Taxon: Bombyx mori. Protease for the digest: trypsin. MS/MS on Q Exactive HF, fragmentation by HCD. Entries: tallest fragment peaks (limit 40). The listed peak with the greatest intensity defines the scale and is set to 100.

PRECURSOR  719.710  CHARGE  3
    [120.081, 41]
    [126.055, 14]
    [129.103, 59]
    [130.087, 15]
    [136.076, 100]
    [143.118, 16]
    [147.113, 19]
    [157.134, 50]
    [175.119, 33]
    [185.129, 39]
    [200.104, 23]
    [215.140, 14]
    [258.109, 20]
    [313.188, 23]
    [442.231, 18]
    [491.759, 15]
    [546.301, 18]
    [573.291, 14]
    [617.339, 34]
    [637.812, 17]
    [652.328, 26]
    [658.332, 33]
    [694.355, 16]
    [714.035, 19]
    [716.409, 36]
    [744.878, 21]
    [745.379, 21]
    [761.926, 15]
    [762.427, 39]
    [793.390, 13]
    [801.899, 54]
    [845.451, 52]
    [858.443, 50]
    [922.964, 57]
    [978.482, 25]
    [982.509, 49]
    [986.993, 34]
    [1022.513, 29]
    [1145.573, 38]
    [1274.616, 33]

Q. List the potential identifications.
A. IAQELNTLEYHEVASVNAR (prob. 99%)

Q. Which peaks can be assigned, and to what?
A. 136.08 imm(Y), 157.13 a2, 175.12 y1, 185.13 b2, 200.10 int. AQ, 215.14 int. TL, 258.11 int. QE, 313.19 b3, 442.23 b4, 491.76 y9++, 546.30 y5, 573.29 y10++, 617.34 y6, 637.81 y11++, 652.33 b6-NH3, 658.33 y17+++, 694.36 y12++, 714.04 parent-NH3+++, 716.41 y7, 744.88 y13++, 745.38 y13++ iso1, 793.39 y14-NH3++, 801.90 y14++, 845.45 y8, 858.44 y15++, 922.96 y16++, 978.48 y17-NH3++, 982.51 y9, 986.99 y17++, 1022.51 y18++, 1145.57 y10, 1274.62 y11